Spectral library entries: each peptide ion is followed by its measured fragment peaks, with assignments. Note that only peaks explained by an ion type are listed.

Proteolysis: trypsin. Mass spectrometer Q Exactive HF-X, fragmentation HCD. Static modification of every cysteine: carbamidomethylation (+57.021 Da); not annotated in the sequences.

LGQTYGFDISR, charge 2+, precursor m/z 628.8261
- 1143.558 24 [y(10)]
- 958.477 75 [y(8)]
- 857.427 77 [y(7)]
- 694.362 100 [y(6)]
- 637.340 17 [y(5)]
- 534.767 20 [y(9)-H2O²⁺]
- 490.270 22 [y(4)]
- 400.227 9 [b(4)]
- 382.215 10 [b(4)-H2O]
- 375.240 29 [y(3)]
- 299.176 28 [b(3)]
- 287.139 9 [internal GQT]
- 271.180 7 [a(3)]
- 269.128 10 [internal GQT-H2O]
- 262.155 14 [y(2)]
- 230.117 7 [internal QT]
- 212.106 13 [internal QT-H2O]
- 186.090 12 [internal GQ]
- 175.121 12 [y(1)]
- 171.115 21 [b(2)]
- 143.120 16 [a(2)]
- 136.078 19 [imm(Y)]
- 120.083 9 [imm(F)]
- 101.073 42 [imm(Q)]
Match probability: 0.99

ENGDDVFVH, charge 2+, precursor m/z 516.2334
- 402.219 36 [y(3)]
- 255.149 32 [y(2)]
- 244.096 37 [b(2)]
- 226.085 35 [b(2)-H2O]
- 216.101 15 [a(2)]
- 156.079 100 [y(1)]
- 120.083 33 [imm(F)]
- 110.073 33 [imm(H)]
- 102.057 19 [a(1)]
Match probability: 0.99

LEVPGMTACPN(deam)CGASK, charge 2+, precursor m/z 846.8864
- 1351.564 32 [y(13)]
- 1254.510 8 [y(12)]
- 1197.487 4 [y(11)]
- 1066.444 17 [y(10)]
- 965.395 13 [y(9)]
- 894.358 13 [y(8)]
- 734.324 39 [y(7)]
- 725.821 19 [y(14)²⁺]
- 716.310 4 [y(7)-H2O]
- 676.285 100 [y(13)²⁺]
- 667.280 8 [y(13)-H2O²⁺]
- 637.270 7 [y(6)]
- 627.330 2 [b(6)]
- 618.247 9 [internal PGMTAC]
- 522.242 17 [y(5)]
- 458.213 6 [internal PGMTA]
- 387.175 6 [internal PGMT]
- 362.208 5 [y(4)]
- 342.207 10 [b(3)]
- 286.126 10 [internal PGM]
- 243.137 75 [b(2)]
- 234.148 6 [y(2)]
- 215.142 15 [a(2)]
- 197.131 2 [internal VP]
- 155.084 12 [internal PG]
- 147.115 4 [y(1)]
- 129.104 3 [y(1)-H2O]
Match probability: 0.99

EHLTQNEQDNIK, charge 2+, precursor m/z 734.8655
- 1202.610 70 [y(10)]
- 1089.532 64 [y(9)]
- 988.470 27 [y(8)]
- 860.419 27 [y(7)]
- 725.860 51 [p-H2O²⁺]
- 380.198 71 [b(3)]
- 362.181 31 [b(6)²⁺]
- 267.112 100 [b(2)]
- 249.102 79 [b(2)-H2O]
- 147.115 30 [y(1)]
- 129.104 26 [y(1)-H2O]
Match probability: 0.99